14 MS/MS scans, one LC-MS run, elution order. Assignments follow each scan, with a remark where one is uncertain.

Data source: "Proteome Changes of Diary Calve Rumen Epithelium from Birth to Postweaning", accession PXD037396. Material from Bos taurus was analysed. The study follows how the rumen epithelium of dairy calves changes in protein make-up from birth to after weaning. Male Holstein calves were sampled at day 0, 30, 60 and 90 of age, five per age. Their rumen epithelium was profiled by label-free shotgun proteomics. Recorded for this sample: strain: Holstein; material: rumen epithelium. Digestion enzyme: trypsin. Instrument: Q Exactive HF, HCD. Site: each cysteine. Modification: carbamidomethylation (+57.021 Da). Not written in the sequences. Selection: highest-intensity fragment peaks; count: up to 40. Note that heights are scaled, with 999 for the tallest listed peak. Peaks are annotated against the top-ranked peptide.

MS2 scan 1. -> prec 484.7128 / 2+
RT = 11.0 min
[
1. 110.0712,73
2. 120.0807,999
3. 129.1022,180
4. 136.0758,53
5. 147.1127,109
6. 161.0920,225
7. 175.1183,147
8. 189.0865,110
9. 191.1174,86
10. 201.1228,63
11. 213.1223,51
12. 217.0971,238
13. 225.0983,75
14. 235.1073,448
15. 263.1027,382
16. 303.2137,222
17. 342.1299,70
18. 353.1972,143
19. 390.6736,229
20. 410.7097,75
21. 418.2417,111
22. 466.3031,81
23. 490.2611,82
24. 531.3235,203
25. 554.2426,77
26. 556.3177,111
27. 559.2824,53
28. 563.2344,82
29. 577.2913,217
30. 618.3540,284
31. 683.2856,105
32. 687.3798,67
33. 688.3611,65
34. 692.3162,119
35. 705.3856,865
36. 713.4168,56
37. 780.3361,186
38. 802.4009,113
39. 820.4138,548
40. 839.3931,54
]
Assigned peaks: 147.1127 -> y1 +K, 554.2426 -> y4 +DYE, 683.2856 -> y5 +E, 780.3361 -> y6 +P, 390.6736 -> y6 2+, 189.0865 -> b2 +TS, 129.1022 -> y1-H2O, 161.0920 -> a2, 136.0758 -> imm(Y)
Top candidate: TSPEDYEK
Match probability: 0.90
Bond coverage: 4 of 7
Observed mass: 967.411 Da
Further peaks fit a co-eluting peptide: FDSSLDRK, 2+, precursor 484.25. Ions: 263.1027 -> b2, 303.2137 -> y2, 418.2417 -> y3, 531.3235 -> y4, 618.3540 -> y5, 705.3856 -> y6, 820.4138 -> y7

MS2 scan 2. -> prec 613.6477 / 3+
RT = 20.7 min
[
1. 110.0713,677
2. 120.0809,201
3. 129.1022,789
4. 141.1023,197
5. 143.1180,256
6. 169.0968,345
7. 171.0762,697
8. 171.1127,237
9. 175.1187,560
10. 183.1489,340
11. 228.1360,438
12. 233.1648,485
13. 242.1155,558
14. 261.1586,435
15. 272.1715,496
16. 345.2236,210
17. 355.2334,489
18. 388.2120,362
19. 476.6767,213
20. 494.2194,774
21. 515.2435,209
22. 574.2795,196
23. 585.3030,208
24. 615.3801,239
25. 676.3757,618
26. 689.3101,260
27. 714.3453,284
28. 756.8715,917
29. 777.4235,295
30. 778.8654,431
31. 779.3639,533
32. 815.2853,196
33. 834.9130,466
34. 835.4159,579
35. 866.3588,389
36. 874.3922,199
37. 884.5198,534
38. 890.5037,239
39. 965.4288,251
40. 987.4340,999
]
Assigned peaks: 175.1187 -> y1 +R, 345.2236 -> y3 +GL, 756.8715 -> y14 2+, 834.9130 -> y16 2+ +GV, 171.1127 -> b2 +AV, 228.1360 -> b3 +G, 143.1180 -> a2, 835.4159 -> y16 2+ isotope
Top candidate: AVGVPSREPDAAQTDGLR
Match probability: 0.90
Bond coverage: 5 of 17
Observed mass: 1837.921 Da
Further peaks fit a co-eluting peptide: HNNCMASHLTPAVYAR, 3+, precursor 614.62. Ions: 676.3757 -> y6, 777.4235 -> y7, 815.2853 -> b7, 890.5037 -> y8

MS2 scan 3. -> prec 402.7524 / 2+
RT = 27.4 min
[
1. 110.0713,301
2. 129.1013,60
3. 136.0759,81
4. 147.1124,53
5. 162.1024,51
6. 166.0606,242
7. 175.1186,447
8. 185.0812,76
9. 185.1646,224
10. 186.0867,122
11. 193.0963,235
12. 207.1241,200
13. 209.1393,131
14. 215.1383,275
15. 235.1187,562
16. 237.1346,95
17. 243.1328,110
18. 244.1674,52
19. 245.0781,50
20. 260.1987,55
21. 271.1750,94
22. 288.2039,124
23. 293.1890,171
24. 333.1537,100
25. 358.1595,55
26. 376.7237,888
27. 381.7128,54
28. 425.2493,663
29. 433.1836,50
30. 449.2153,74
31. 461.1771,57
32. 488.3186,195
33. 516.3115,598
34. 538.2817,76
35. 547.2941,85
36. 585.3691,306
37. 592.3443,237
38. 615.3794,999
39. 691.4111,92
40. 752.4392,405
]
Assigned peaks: 147.1124 -> y1 +K, 260.1987 -> y2 +I, 592.3443 -> y5 +GQF, 691.4111 -> y6 +V, 129.1013 -> y1-H2O, 185.1646 -> a2
Top candidate: LVGQFIK
Match probability: 0.90
Bond coverage: 4 of 6
Observed mass: 803.490 Da

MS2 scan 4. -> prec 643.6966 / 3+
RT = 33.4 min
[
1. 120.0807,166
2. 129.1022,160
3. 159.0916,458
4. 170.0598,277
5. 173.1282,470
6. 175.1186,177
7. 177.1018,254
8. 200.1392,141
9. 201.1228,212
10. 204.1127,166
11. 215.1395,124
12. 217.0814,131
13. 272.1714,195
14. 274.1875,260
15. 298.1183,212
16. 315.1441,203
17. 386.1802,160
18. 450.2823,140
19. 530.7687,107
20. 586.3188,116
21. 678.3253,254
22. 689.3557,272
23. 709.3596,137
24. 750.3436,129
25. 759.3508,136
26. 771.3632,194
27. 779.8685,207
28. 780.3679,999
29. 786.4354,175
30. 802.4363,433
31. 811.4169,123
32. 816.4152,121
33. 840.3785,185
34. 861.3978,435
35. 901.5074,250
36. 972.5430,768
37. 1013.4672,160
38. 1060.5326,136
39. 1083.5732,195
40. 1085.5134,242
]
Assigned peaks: 586.3188 -> y6, 786.4354 -> y8 +TV, 129.1022 -> y1-H2O, 215.1395 -> a2
Top candidate: ELGTHKPLPGITVGDIGPK
Match probability: 0.60
Observed mass: 1928.068 Da
Further peaks fit a co-eluting peptide: WQAVLAQTDVR, 2+, precursor 643.84. Ions: 175.1186 -> y1, 274.1875 -> y2, 315.1441 -> b2, 386.1802 -> b3, 689.3557 -> y6, 802.4363 -> y7, 901.5074 -> y8, 972.5430 -> y9

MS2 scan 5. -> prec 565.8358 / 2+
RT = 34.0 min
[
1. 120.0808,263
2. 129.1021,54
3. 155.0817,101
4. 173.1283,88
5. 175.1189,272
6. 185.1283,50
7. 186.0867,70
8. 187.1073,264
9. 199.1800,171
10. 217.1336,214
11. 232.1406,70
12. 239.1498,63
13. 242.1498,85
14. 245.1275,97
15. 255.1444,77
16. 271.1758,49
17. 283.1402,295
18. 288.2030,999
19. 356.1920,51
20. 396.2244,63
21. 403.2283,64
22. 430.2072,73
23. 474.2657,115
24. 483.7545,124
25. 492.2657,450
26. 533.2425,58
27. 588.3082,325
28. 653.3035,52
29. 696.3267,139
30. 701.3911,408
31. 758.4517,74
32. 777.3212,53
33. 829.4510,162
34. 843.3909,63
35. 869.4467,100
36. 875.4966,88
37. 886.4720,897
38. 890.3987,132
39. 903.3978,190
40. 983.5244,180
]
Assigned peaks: 175.1189 -> y1 +R, 875.4966 -> y7, 758.4517 -> b6, 356.1920 -> y3-NH3, 239.1498 -> b2-NH3, 120.0808 -> imm(F)
Top candidate: VRFEILPTR
Match probability: 0.90
Bond coverage: 3 of 8
Observed mass: 1129.657 Da
Further peaks fit a co-eluting peptide: FPGQLNADLR, 2+, precursor 565.80. Ions: 245.1275 -> b2, 288.2030 -> y2, 403.2283 -> y3, 430.2072 -> b4, 474.2657 -> y4, 588.3082 -> y5, 701.3911 -> y6, 829.4510 -> y7, 886.4720 -> y8, 983.5244 -> y9

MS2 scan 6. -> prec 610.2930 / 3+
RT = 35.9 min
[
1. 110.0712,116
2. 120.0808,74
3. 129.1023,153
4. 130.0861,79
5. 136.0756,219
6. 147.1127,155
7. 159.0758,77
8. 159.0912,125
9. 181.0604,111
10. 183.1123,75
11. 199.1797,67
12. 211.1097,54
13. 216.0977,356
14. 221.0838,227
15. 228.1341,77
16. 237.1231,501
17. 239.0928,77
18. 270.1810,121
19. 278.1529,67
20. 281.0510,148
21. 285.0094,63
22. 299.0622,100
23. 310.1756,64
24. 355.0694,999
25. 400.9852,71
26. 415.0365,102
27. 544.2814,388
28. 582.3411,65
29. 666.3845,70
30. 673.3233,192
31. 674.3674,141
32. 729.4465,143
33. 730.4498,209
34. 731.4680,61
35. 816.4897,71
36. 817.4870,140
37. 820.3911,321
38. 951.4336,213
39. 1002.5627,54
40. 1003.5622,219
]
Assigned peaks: 147.1127 -> y1 +K, 278.1529 -> y2 +M, 674.3674 -> y5 +PWL, 228.1341 -> b2 +LN, 129.1023 -> y1-H2O, 130.0861 -> y1-NH3, 211.1097 -> b2-NH3, 110.0712 -> imm(H), 159.0912 -> imm(W)
Top candidate: LNCTQCLQHPWLMK
Match probability: 0.90
Bond coverage: 4 of 13
Observed mass: 1827.857 Da
Further peaks fit a co-eluting peptide: VGIMFEPSAGGR, 2+, precursor 610.81. Ions: 270.1810 -> b3, 544.2814 -> y6, 673.3233 -> y7, 820.3911 -> y8, 951.4336 -> y9

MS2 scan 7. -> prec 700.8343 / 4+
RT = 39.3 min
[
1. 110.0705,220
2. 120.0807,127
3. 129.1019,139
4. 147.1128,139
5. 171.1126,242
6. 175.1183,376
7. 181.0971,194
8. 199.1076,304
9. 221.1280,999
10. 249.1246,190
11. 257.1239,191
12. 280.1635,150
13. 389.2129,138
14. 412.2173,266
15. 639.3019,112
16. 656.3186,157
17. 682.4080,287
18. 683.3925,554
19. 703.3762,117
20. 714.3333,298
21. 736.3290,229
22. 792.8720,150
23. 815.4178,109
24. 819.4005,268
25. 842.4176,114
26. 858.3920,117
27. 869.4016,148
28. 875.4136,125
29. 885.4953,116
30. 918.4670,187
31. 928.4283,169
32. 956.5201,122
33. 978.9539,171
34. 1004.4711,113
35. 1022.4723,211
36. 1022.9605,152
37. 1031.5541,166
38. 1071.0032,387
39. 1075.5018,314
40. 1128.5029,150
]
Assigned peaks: 175.1183 -> y1 +R, 389.2129 -> y3 +VD, 703.3762 -> y6 +KAD, 875.4136 -> y8 +GD, 1004.4711 -> y9 +E, 1075.5018 -> y10 +A, 656.3186 -> y12 2+ +HV, 736.3290 -> y13 2+ +C, 792.8720 -> y14 2+ +I, 842.4176 -> y15 2+ +V, 928.4283 -> y17 2+ +GD, 978.9539 -> y18 2+ +T, 1022.4723 -> y19 2+ +S, 1071.0032 -> y20 2+ +P, 714.3333 -> y20 3+, 249.1246 -> b2 +TF, 858.3920 -> y8-NH3, 221.1280 -> a2, 171.1126 -> internal VA, 181.0971 -> internal PT-H2O, 199.1076 -> internal PT, 412.2173 -> internal PTVN, 110.0705 -> imm(H), 120.0807 -> imm(F)
Top candidate: TFPTVNPSTGDVICHVAEGDKADVDR
Match probability: 0.99
Bond coverage: 15 of 25
Observed mass: 2799.308 Da

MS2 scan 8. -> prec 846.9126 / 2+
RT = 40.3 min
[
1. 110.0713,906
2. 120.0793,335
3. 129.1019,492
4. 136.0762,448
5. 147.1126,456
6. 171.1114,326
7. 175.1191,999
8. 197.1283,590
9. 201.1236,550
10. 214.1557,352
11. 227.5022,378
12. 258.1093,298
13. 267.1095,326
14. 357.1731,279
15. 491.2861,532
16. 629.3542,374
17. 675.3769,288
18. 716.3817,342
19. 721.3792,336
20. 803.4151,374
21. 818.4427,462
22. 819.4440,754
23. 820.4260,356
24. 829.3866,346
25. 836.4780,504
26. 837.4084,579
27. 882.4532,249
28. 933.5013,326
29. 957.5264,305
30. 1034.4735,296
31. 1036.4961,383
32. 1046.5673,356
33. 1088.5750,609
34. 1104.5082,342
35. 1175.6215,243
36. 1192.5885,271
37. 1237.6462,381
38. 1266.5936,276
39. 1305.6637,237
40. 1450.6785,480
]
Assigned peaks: 147.1126 -> y1 +K, 629.3542 -> y6, 716.3817 -> y7 +S, 957.5264 -> y10 +GLA, 1088.5750 -> y11 +M, 129.1019 -> y1-H2O
Top candidate: TADM(ox)AVMGLASPLNTGK
Match probability: 0.80
Alternatives: TADMAVM(ox)GLASPLNTGK, probability 0.05
Observed mass: 1691.811 Da

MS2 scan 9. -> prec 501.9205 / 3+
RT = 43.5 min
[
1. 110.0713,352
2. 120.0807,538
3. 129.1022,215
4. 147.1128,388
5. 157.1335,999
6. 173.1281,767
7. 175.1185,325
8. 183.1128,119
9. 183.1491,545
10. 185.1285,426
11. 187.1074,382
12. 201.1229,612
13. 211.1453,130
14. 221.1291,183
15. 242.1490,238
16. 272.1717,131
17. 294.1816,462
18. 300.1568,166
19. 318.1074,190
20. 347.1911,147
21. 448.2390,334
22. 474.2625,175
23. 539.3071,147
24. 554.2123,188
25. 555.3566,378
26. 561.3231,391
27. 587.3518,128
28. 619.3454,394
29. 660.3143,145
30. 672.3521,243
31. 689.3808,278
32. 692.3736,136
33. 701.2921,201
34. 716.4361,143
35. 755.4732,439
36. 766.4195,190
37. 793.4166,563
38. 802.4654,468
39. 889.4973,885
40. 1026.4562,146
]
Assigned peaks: 147.1128 -> y1 +K, 294.1816 -> y2 +F, 619.3454 -> y5 +PVE, 766.4195 -> y6 +F, 660.3143 -> y11 2+, 185.1285 -> b2 +AL, 300.1568 -> b3 +D, 129.1022 -> y1-H2O, 157.1335 -> a2, 110.0713 -> imm(H), 120.0807 -> imm(F)
Top candidate: ALDVSDHFPVEFK
Match probability: 0.99
Bond coverage: 6 of 12
Observed mass: 1502.740 Da

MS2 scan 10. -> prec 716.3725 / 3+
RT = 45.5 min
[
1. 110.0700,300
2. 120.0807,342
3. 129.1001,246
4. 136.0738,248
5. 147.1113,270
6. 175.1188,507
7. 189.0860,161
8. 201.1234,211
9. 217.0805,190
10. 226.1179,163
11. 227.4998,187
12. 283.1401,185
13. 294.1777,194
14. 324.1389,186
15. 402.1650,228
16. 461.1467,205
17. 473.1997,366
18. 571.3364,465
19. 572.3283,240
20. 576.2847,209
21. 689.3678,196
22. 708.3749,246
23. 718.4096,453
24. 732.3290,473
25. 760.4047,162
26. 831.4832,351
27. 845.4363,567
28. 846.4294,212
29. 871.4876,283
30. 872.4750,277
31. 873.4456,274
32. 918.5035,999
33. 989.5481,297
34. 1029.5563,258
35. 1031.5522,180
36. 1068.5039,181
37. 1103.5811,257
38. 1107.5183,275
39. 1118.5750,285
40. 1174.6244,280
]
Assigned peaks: 175.1188 -> y1 +R, 718.4096 -> y6, 831.4832 -> y7 +L, 918.5035 -> y8 +S, 989.5481 -> y9 +A, 1103.5811 -> y10 +N, 1174.6244 -> y11 +A, 872.4750 -> y17 2+, 732.3290 -> b7
Top candidate: CKDIGSALQANASLTELSLR
Match probability: 0.90
Bond coverage: 9 of 19
Observed mass: 2146.096 Da

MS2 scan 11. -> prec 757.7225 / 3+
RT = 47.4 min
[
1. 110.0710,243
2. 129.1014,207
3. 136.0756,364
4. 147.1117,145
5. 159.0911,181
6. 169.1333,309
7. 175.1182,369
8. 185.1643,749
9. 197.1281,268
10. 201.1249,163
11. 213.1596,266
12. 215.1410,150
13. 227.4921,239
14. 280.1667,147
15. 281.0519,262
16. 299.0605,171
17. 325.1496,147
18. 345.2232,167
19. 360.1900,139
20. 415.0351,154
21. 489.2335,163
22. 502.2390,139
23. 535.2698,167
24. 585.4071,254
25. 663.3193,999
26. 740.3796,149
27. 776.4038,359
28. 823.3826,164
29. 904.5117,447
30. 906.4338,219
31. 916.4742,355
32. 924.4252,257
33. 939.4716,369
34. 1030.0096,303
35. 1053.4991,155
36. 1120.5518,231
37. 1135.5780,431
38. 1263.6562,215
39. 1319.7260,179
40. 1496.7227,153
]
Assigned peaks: 175.1182 -> y1 +R, 535.2698 -> y5, 663.3193 -> y7 +GA, 776.4038 -> y8 +L, 939.4716 -> y9 +Y, 1135.5780 -> y11 +PV, 1496.7227 -> y14 +MET, 1030.0096 -> y19 2+, 213.1596 -> b2 +VI, 185.1643 -> a2, 169.1333 -> internal PV-CO, 197.1281 -> internal PV, 201.1249 -> internal SI, 360.1900 -> internal PVY, 110.0710 -> imm(H), 136.0756 -> imm(Y)
Top candidate: VIPSIQHMETPVYLGATAGMR
Match probability: 0.90
Bond coverage: 8 of 20
Observed mass: 2270.146 Da

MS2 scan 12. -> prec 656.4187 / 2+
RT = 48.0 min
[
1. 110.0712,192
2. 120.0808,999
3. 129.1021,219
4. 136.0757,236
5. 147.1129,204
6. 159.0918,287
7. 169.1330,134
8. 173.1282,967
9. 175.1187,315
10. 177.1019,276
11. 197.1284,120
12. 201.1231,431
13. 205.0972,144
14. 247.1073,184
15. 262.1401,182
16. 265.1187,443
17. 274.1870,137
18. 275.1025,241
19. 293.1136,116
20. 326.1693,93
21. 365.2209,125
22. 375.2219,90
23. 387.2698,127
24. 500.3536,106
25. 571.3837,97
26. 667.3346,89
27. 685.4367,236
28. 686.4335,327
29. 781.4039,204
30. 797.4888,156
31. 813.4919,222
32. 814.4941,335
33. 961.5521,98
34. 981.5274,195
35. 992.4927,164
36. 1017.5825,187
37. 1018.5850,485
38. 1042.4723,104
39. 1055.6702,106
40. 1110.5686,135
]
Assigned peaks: 147.1129 -> y1 +K, 1055.6702 -> y9, 129.1021 -> y1-H2O
Top candidate: KQLLQLLSQIK
Match probability: 0.60
Observed mass: 1310.823 Da
Further peaks fit a co-eluting peptide: SLESLDTSLFAK, 2+, precursor 655.85. Ions: 201.1231 -> b2, 365.2209 -> y3, 781.4039 -> y7, 981.5274 -> y9, 1110.5686 -> y10

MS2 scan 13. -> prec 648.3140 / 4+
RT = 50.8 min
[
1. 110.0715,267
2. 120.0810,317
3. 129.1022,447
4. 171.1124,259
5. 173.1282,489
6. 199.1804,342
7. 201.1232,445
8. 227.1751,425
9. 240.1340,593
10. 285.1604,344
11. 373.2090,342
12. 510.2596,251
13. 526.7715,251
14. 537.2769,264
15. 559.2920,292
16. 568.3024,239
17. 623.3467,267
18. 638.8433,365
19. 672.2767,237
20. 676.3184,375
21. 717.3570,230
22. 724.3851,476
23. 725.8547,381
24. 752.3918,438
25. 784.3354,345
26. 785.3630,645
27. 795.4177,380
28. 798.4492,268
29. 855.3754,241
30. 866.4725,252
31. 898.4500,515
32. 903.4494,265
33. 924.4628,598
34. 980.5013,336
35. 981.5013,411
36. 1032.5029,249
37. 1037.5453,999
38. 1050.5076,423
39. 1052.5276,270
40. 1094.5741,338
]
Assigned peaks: 537.2769 -> y4, 784.3354 -> y6 +SC, 855.3754 -> y7 +A, 924.4628 -> y16 2+, 676.3184 -> b12 2+, 725.8547 -> b13 2+ +V, 110.0715 -> imm(H), 120.0810 -> imm(F)
Top candidate: HFCGGALIHPNFVLTAASCFQSR
Match probability: 0.90
Bond coverage: 6 of 22
Observed mass: 2589.227 Da

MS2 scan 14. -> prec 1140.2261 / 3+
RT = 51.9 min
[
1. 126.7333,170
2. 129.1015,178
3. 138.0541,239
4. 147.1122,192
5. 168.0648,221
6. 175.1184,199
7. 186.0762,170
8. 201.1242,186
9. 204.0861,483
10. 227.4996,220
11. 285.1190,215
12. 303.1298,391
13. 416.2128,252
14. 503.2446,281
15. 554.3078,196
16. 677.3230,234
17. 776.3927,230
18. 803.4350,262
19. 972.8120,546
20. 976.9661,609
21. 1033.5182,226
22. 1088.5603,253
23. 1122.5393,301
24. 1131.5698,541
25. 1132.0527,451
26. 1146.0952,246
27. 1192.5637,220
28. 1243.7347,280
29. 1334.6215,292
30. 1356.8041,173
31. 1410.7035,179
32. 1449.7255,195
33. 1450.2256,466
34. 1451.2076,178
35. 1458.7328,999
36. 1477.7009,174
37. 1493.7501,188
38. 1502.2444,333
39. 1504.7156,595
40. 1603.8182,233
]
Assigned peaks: 147.1122 -> y1 +K, 1243.7347 -> y11, 1356.8041 -> y12 +I, 1458.7328 -> y28 2+, 1502.2444 -> y29 2+ +S, 303.1298 -> b3 +SSQ, 416.2128 -> b4 +L, 503.2446 -> b5 +S, 129.1015 -> y1-H2O, 1449.7255 -> y28-H2O 2+, 1450.2256 -> y28-NH3 2+, 285.1190 -> b3-H2O
Top candidate: SSQLSPGTNEQSSATAGDSEQIAELKQELATLK
Match probability: 0.60
Observed mass: 3417.656 Da